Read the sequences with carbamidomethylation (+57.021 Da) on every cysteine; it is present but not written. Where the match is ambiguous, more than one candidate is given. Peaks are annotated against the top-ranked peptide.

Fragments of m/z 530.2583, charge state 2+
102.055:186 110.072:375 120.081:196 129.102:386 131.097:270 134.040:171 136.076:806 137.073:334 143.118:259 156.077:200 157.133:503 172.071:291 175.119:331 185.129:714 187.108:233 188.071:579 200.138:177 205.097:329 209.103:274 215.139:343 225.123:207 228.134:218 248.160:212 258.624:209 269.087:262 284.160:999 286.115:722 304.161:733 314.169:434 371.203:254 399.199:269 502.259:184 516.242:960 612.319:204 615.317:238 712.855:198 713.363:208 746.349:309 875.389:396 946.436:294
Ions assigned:
| m/z | ion |
|---|---|
| 175.119 | y1 |
| 304.161 | y2 |
| 516.242 | y4 |
| 258.624 | y4 2+ |
| 615.317 | y5 |
| 746.349 | y6 |
| 875.389 | y7 |
| 946.436 | y8 |
| 185.129 | b2 |
| 314.169 | b3 |
| 157.133 | a2 |
| 102.055 | imm E |
Matches:
1. IAEMVPDER, strong, 90%
Chemical formula: C44H74N12O16S
Theoretical neutral mass: 1058.5066 Da
Mass error: -4.3 ppm
Intensity explained: 37%
Bonds covered: 7 of 8
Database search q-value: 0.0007
Protein: Citrate synthase (LOC112290662, A9RZ27)
Residues: 39-47
Protein's organism: Physcomitrium patens

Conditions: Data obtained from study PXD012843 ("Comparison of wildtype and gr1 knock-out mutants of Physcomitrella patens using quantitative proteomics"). The sample analysed here came from Physcomitrium patens. Sample details: material: protonema; treatment: high light; time: 1 h; mixed genotypes: wild type background (plastid roGFP2 sensor line) and gr1 knockout. Digest: trypsin. The measurements used Q Exactive as the mass spectrometer and HCD for fragmentation.